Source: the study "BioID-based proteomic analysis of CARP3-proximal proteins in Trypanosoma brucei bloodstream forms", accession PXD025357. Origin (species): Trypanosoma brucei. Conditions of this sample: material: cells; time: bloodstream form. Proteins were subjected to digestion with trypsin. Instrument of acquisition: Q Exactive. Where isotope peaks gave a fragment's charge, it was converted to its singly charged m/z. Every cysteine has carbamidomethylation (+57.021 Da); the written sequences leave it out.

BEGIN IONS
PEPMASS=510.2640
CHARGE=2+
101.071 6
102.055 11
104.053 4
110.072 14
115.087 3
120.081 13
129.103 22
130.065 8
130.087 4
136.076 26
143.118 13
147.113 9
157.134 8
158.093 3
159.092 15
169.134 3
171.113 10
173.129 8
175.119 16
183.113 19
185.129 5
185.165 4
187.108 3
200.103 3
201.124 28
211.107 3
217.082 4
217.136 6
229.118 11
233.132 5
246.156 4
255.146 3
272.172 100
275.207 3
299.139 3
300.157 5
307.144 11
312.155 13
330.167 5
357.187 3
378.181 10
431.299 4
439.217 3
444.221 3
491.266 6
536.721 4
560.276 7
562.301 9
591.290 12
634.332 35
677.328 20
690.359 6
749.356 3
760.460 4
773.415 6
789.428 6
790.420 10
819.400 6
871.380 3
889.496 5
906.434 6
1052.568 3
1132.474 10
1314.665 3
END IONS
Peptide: LSEVFGDPR
Est. probability: 0.99
Alternatives: none
Mods: none
Elemental formula: C45H70N12O15
Monoisotopic mass: 1018.5084 Da
Bonds covered: 7 of 8
Source protein: Fatty acyl CoA synthetase, putative (Tb10.70.4200, Q38BS1)
Neutral mass: 1018.513 Da
Residues whose order the peaks leave open: G6-D7
Annotation:
m/z 102.055: imm E
m/z 120.081: imm F
m/z 158.093: y1-NH3
m/z 173.129: a2
m/z 175.119: y1
m/z 183.113: b2-H2O
m/z 201.124: b2
m/z 255.146: y2-NH3
m/z 272.172: y2
m/z 312.155: b3-H2O
m/z 330.167: b3
m/z 444.221: y4
m/z 591.290: y5
m/z 690.359: y6
m/z 819.400: y7
m/z 906.434: y8